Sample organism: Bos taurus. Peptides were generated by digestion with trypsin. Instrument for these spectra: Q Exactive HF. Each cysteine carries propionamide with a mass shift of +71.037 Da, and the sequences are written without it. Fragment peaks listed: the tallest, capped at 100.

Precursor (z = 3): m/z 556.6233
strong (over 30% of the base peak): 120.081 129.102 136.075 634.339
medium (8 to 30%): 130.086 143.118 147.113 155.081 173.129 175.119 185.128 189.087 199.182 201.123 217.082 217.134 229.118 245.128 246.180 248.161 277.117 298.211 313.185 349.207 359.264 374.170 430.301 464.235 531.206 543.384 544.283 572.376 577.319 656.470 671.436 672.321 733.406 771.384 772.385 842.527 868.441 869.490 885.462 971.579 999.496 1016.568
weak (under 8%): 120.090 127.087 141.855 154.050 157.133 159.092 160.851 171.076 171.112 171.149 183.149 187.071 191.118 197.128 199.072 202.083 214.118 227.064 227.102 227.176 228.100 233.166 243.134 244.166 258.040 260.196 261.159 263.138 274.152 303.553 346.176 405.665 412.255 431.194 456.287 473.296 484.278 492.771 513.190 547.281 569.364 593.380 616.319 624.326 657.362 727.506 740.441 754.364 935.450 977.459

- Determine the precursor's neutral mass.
  1666.848 Da = 3 × (m/z − 1.00728).

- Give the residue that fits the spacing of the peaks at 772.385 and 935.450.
  The match is tyrosine (Y): gap 163.065, residue mass 163.063.

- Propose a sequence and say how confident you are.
  GPFELLDYVGLDTTK
Reliability: almost certain, 99%

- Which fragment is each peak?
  {"y6+": 634.339, "F immonium": 120.081, "Y immonium": 136.075, "y1-H2O+": 129.102, "y1+": 147.113, "b7+": 772.385, "y7+": 733.406, "y4+": 464.235, "y2+": 248.161, "internal-PFE": 374.170, "y3+": 349.207, "y5+": 577.319, "y1-NH3+": 130.086, "b2+": 155.081, "b5+": 544.283, "b8+": 935.450, "a3+": 274.152, "b4+": 431.194, "b6+": 657.362, "a2+": 127.087}

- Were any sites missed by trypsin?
  Zero missed sites.

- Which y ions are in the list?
  y1, y2, y3, y4, y5, y6 and y7.

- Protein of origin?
  Hydroxyacyl-coenzyme A dehydrogenase, mitochondrial (HADH, F1N338), residues 257 to 271 (not unique: other genes encoding it, 1).